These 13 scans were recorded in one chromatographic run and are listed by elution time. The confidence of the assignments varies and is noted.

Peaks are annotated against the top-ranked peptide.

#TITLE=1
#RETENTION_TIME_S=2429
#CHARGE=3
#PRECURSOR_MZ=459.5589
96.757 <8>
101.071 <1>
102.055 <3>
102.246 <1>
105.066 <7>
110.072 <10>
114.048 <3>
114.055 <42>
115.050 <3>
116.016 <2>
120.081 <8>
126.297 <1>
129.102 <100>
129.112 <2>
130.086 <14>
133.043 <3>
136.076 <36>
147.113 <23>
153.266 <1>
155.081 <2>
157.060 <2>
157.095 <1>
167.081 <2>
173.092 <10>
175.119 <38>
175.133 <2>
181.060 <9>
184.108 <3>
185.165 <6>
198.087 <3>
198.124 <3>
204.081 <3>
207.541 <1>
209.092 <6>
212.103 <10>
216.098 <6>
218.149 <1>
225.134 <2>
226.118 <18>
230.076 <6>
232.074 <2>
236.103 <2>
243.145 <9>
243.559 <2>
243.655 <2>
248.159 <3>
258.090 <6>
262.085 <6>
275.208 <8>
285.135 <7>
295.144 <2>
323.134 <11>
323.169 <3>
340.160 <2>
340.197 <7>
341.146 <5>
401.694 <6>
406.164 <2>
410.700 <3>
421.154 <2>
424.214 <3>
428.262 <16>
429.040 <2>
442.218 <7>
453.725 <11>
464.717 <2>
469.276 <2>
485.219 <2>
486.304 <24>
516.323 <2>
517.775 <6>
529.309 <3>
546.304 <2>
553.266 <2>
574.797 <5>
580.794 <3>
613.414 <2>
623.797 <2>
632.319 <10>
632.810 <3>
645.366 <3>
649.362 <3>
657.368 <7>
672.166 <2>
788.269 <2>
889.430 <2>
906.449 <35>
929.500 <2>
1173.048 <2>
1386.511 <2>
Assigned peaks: no ion series assigned
Sequence: no confident match

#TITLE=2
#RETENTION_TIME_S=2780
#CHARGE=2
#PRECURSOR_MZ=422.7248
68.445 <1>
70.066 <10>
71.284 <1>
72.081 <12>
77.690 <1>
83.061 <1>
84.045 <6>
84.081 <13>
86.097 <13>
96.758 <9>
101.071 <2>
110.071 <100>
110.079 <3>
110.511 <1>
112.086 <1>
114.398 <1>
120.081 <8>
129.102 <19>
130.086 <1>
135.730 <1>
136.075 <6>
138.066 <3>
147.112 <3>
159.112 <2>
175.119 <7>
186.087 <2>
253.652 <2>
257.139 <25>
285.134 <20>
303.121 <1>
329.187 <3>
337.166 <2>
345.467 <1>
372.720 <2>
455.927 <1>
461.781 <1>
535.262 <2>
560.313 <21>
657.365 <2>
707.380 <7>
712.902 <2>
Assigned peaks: no ion series assigned
Sequence: no confident match

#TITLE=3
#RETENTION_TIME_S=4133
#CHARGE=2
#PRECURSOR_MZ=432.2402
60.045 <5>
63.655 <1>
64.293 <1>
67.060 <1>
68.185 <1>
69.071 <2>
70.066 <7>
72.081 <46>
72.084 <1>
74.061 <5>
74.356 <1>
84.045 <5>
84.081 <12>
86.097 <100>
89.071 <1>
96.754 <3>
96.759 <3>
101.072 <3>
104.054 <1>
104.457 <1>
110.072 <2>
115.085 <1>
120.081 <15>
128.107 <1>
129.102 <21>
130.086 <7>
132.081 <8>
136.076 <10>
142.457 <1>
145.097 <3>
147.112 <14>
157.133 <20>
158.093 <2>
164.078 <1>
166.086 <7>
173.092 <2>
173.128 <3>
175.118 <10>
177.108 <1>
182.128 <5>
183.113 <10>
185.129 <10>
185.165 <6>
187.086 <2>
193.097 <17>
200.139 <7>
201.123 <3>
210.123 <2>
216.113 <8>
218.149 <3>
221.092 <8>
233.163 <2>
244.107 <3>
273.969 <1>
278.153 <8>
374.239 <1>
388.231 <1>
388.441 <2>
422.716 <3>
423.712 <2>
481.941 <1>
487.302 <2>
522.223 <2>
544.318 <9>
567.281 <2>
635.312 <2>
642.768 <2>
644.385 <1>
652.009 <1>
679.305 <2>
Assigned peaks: 175.118 (y1 +R); 388.231 (y3 +VN); 487.302 (y4 +V); 544.318 (y5 +G); 221.092 (b2 +GY); 158.093 (y1-NH3); 193.097 (a2); 72.081 (imm V); 136.076 (imm Y)
Sequence: GYVGVVNR (likely)

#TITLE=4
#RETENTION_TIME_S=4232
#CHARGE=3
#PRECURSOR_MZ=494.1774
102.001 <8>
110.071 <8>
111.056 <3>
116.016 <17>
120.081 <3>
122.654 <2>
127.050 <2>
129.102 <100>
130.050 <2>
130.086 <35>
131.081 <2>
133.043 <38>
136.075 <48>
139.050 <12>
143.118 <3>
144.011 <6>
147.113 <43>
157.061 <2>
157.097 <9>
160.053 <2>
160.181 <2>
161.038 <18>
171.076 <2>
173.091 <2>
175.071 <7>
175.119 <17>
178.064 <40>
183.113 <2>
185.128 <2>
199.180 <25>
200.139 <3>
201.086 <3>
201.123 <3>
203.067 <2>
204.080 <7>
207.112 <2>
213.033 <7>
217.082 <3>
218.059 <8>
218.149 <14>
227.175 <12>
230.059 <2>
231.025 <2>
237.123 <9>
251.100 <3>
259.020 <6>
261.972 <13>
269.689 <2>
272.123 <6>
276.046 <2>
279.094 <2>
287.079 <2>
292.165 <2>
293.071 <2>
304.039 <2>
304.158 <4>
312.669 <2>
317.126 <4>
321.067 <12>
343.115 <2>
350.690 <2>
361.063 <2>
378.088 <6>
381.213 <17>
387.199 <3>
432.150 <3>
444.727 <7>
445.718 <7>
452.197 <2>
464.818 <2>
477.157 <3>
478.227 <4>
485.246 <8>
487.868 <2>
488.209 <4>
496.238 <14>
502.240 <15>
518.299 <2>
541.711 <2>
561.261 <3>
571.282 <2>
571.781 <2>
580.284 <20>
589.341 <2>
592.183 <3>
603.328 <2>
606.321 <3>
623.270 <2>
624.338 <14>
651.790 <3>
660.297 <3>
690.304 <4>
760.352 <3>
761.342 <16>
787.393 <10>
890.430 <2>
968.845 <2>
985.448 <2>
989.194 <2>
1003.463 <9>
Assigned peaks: no ion series assigned
Sequence: no confident match
Some peaks fit a peptide that may have been co-isolated: C[+57.0215]C[+57.0215]GVDTYKDYAK, 3+, precursor 493.88. Ions: 147.113 (y1); 218.149 (y2); 321.067 (b2); 378.088 (b3); 381.213 (y3); 477.157 (b4); 496.238 (y4); 592.183 (b5); 624.338 (y5); 787.393 (y6)

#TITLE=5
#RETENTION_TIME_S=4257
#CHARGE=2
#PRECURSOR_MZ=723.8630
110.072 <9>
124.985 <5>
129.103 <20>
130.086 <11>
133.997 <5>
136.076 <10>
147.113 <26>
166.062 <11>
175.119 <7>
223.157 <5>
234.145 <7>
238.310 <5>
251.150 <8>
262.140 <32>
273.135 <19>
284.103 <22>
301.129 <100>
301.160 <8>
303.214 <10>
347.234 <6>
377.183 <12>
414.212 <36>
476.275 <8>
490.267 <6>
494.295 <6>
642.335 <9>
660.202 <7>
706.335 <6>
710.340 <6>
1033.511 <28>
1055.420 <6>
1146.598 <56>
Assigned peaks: 147.113 (y1 +K); 262.140 (y2 +D); 476.275 (y4 +TI); 1033.511 (y9); 1146.598 (y10 +I); 642.335 (y11(2+) +H); 301.129 (b2 +YH); 414.212 (b3 +I); 129.103 (y1-H2O); 130.086 (y1-NH3); 377.183 (b6-H2O(2+)); 273.135 (a2); 223.157 (int HI-CO); 251.150 (int HI); 110.072 (imm H); 136.076 (imm Y)
Sequence: YHIQQTAETIDK (probable)
Protein match: Choline/carnitine acyltransferase domain-containing protein (TRIADDRAFT_33379, B3SCI6); Residues: 379-390

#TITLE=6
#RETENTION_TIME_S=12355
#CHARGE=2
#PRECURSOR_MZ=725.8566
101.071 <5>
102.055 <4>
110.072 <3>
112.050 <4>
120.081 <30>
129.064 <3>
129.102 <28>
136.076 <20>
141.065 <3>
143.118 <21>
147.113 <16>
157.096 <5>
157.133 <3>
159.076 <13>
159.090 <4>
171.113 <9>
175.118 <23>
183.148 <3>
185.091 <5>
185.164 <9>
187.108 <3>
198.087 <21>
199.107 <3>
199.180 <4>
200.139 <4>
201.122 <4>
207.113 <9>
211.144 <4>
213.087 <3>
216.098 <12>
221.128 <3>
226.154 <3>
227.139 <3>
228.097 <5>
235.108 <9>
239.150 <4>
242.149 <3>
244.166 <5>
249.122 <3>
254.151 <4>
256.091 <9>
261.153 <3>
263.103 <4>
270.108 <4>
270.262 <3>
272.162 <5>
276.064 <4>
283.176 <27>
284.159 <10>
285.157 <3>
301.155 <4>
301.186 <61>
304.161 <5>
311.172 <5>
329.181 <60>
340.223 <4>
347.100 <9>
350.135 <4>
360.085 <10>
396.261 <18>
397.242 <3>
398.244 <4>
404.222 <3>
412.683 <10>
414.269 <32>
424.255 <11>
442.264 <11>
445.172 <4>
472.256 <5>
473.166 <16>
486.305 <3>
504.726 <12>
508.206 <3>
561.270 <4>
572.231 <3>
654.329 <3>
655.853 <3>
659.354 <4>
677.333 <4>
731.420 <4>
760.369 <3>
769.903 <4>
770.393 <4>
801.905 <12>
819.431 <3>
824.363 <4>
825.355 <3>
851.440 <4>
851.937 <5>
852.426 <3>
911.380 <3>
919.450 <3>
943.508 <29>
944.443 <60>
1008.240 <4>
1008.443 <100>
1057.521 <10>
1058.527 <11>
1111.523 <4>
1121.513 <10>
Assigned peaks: no ion series assigned
Sequence: unassigned

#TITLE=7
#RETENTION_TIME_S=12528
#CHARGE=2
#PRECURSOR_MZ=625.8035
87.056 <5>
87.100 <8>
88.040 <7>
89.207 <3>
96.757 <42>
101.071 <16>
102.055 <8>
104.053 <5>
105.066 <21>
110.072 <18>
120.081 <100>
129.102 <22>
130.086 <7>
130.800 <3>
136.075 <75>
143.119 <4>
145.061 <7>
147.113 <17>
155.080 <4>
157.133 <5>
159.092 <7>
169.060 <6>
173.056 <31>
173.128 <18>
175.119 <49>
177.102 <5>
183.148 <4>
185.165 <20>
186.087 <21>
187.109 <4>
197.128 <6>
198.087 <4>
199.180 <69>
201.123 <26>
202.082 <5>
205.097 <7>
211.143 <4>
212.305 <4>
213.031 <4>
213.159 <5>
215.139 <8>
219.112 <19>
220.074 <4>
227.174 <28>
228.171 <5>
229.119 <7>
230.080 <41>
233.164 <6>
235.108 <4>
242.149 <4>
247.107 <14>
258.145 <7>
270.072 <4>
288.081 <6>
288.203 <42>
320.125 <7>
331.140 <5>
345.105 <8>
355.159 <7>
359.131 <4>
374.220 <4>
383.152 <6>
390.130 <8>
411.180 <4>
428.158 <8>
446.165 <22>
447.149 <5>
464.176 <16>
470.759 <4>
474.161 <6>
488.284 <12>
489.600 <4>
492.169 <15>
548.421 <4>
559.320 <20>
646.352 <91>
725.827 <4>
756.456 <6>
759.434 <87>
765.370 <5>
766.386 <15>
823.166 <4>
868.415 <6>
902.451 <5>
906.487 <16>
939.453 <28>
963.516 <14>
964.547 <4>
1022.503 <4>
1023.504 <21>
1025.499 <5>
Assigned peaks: no ion series assigned
Sequence: none found

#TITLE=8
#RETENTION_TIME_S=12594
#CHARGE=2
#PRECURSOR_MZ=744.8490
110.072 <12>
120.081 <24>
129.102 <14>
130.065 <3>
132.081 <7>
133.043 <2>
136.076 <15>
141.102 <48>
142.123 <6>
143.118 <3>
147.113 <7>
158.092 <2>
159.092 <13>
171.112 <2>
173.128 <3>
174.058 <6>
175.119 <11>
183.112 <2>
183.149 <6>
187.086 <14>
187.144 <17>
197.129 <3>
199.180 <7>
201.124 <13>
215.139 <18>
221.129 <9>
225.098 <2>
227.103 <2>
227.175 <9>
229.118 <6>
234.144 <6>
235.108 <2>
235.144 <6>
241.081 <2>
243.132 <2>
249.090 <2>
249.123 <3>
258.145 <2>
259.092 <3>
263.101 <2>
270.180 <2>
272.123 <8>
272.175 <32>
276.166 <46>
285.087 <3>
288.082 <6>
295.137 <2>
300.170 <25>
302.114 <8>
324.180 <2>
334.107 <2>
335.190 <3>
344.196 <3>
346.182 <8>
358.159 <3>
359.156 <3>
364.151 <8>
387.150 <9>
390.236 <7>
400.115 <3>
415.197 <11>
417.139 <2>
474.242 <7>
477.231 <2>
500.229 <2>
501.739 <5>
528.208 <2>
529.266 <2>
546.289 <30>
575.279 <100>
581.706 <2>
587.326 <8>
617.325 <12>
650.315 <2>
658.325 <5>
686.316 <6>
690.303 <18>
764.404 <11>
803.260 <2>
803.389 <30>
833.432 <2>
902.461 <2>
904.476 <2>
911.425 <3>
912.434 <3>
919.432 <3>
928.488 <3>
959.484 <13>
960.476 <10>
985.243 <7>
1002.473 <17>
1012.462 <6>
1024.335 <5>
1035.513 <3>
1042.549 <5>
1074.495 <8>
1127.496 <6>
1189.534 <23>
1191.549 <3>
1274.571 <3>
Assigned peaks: no ion series assigned
Sequence: none found

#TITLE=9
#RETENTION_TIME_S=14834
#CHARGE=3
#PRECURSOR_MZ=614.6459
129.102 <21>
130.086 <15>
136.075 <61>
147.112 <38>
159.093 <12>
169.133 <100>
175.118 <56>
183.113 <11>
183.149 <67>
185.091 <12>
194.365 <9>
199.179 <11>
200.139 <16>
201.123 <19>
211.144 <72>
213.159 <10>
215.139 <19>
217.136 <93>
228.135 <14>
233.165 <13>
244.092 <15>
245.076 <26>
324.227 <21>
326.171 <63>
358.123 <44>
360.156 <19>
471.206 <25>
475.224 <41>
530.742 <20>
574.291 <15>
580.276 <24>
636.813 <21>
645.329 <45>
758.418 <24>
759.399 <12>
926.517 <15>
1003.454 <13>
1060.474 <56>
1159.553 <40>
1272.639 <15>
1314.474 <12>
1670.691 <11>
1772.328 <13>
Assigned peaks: no ion series assigned
Sequence: unassigned

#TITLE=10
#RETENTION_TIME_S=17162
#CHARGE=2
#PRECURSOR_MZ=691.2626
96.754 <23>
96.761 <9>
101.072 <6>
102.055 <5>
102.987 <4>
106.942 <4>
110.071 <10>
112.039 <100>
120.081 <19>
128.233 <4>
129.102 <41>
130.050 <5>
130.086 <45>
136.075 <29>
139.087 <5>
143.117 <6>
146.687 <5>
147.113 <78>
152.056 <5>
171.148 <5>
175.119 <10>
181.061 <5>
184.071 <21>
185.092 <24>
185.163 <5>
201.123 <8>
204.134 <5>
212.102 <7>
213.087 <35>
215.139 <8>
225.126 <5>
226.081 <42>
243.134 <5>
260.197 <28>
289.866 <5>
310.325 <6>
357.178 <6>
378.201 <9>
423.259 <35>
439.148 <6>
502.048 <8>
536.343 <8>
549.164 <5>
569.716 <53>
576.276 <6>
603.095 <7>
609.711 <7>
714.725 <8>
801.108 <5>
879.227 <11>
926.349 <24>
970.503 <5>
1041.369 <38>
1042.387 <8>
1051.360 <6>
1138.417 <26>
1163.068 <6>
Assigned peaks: no ion series assigned
Sequence: unidentified

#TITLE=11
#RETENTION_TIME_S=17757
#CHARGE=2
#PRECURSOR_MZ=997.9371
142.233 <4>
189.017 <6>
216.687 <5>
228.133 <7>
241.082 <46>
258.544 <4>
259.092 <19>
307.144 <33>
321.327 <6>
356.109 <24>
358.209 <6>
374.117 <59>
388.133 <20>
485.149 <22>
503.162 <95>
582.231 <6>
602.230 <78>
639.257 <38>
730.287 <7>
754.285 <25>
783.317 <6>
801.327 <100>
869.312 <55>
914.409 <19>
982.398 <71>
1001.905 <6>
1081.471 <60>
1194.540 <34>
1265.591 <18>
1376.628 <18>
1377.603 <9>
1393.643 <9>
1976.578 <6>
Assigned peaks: no ion series assigned
Sequence: no reliable match

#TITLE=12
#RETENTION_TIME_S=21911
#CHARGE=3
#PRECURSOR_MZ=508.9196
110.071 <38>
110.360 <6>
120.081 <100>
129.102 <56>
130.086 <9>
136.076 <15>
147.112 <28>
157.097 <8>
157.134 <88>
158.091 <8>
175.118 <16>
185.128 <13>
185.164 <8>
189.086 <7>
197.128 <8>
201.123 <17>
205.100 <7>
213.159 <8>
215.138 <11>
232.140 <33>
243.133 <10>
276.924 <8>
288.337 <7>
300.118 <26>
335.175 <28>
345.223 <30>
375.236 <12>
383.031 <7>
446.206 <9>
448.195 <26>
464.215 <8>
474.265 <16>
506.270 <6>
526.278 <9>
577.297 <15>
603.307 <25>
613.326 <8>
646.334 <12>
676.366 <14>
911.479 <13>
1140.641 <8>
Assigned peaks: 175.118 (y1 +R); 232.140 (y2 +G); 345.223 (y3 +I); 474.265 (y4 +E); 603.307 (y5 +E); 448.195 (b3 +FYH); 646.334 (b5 +VV); 158.091 (y1-NH3); 215.138 (int EI-CO); 243.133 (int EI); 110.071 (imm H); 120.081 (imm F); 136.076 (imm Y)
Sequence: FYHVVFEEEIGR (confident)
Protein match: Eukaryotic translation initiation factor 3 subunit I (TRIADDRAFT_50764, B3S673); Residues: 269-280

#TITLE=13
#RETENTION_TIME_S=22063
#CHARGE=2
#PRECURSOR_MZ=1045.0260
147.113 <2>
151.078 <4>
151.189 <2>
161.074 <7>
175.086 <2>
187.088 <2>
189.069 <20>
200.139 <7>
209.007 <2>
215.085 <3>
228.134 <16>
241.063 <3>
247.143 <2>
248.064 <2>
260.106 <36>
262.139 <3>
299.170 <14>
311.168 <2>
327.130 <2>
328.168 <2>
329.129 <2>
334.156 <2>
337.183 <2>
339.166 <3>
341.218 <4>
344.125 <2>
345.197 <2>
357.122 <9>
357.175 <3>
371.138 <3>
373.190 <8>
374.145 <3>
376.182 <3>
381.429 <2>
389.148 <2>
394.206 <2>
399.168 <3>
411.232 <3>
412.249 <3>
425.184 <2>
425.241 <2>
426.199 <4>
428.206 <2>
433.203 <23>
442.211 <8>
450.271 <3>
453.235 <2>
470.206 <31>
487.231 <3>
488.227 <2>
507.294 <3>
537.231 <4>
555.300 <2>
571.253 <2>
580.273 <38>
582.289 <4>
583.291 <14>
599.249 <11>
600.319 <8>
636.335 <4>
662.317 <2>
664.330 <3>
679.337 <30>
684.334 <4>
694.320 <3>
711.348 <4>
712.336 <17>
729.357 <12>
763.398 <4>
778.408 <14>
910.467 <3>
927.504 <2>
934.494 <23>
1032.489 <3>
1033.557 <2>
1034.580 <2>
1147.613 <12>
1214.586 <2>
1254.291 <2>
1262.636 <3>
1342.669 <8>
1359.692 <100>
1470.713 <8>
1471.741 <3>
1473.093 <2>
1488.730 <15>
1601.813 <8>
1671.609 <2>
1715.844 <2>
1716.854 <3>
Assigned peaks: no ion series assigned
Sequence: no reliable match

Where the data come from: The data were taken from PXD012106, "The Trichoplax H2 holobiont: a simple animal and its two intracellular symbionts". The sample was sourced from Trichoplax sp. H2. Conditions of this sample: material: whole animals. Proteolysis: trypsin. The instrument was Q Exactive, and the fragmentation method was HCD.